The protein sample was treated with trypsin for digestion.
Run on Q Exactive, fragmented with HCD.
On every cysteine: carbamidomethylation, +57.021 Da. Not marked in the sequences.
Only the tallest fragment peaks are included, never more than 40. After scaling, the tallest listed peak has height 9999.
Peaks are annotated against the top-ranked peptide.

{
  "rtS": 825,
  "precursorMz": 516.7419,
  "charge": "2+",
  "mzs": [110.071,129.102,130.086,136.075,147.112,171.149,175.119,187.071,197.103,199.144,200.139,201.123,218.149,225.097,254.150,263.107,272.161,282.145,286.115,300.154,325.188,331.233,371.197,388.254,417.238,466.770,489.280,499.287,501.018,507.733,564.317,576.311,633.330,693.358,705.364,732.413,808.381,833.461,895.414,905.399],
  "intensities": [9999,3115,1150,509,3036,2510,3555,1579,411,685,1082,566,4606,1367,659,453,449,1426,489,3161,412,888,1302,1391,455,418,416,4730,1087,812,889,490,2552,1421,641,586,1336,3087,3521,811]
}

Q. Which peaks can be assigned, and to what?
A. 110.071 (imm. H); 175.119 (y(1)); 895.414 (y(7)); 693.358 (y(5)); 225.097 (b(2)); 808.381 (y(6)); 564.317 (y(4)); 507.733 (precursor-H2O^2+); 197.103 (a(2))

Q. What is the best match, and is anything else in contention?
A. HSDEFIER
Certainty: secure, 99%
Other candidates: -

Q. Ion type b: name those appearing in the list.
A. b2.

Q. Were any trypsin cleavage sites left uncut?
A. No site was missed.

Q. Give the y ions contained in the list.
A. y1, y4, y5, y6 and y7.

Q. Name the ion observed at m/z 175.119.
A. m/z 175.119 is due to y(1), that is, the last residue (R), charge 1+.